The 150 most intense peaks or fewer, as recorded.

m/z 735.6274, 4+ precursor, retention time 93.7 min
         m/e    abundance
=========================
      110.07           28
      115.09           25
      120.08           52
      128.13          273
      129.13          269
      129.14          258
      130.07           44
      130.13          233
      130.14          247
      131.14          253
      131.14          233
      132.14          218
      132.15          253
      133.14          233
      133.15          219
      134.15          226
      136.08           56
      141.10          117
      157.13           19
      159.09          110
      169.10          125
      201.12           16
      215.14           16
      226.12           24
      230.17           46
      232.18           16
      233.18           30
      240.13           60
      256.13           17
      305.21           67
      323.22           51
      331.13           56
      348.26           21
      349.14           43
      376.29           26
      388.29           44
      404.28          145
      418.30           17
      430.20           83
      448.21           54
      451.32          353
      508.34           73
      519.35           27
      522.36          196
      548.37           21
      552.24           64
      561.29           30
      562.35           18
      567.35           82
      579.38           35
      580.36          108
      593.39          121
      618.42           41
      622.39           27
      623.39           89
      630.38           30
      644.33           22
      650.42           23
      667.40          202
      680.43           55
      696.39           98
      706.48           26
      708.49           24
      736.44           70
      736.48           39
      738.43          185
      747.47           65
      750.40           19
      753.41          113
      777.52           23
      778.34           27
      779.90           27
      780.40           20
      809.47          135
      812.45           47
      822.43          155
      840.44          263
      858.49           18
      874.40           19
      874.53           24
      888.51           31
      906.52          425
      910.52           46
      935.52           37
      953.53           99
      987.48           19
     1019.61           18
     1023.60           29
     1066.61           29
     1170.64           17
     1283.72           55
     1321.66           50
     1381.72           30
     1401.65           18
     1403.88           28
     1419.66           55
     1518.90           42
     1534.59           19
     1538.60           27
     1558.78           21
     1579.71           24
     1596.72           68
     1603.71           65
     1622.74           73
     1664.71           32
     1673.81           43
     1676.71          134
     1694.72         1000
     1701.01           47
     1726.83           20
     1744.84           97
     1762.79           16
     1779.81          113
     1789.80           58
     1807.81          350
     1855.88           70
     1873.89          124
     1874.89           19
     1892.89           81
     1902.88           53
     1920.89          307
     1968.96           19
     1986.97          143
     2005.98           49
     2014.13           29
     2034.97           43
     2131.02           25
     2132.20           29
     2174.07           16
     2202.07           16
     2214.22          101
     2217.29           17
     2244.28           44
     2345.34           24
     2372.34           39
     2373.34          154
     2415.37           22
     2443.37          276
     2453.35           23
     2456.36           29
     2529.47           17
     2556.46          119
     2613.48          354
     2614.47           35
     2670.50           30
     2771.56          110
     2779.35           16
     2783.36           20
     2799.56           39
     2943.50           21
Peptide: [+304.2071]-VYEGSILEADC[+57.0215]DILIPAASEK[+304.2071] with a calcium ion in place of two protons (+37.947 Da) (unlocalised)
Chance of being right: 90%
Protein's organism: Rattus norvegicus
Identified fragments: 451.32 [y1]; 580.36 [y2]; 667.40 [y3]; 738.43 [y4]; 809.47 [y5]; 906.52 [y6]; 1019.61 [y7]; 623.39 [y9^2+]; 1558.78 [y11]; 779.90 [y11^2+]; 1673.81 [y12]; 1744.84 [y13]; 1873.89 [y14]; 1986.97 [y15]; 404.28 [b1]; 567.35 [b2]; 696.39 [b3]; 753.41 [b4]; 840.44 [b5]; 953.53 [b6]; 1066.61 [b7]; 1381.72 [b10]; 1694.72 [b12]; 1807.81 [b13]; 1920.89 [b14]; 2131.02 [b16]; 2202.07 [b17]; 562.35 [y2-H2O]; 888.51 [y6-H2O]; 1726.83 [y13-H2O]; 1855.88 [y14-H2O]; 1968.96 [y15-H2O]; 822.43 [b5-H2O]; 935.52 [b6-H2O]; 1676.71 [b12-H2O]; 1789.80 [b13-H2O]; 1902.88 [b14-H2O]; 376.29 [a1]; 812.45 [a5]; 1779.81 [a13]; 1892.89 [a14]; 2174.07 [a17]; 141.10 [internal-PA-CO]; 169.10 [internal-PA]; 201.12 [internal-SI]; 240.13 [internal-PAA]; 136.08 [Imm-Y]; 305.21 [whole tag]; 128.13 [reporter]; 129.13 [reporter]; 129.14 [reporter]; 130.13 [reporter]; 130.14 [reporter]; 131.14 [reporter]; 131.14 [reporter]; 132.14 [reporter]; 132.15 [reporter]; 133.14 [reporter]; 133.15 [reporter]; 134.15 [reporter]; 780.40 [y11^2+ M+1]; 1874.89 [y14 M+1]

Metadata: The sample is from Rattus norvegicus. Sample details: material: hippocampus; time: aged (70 weeks old at start); tmt mix: ethanol gavage and water gavage rats; fraction: 20. The digestion used trypsin. These spectra were measured on Q Exactive HF.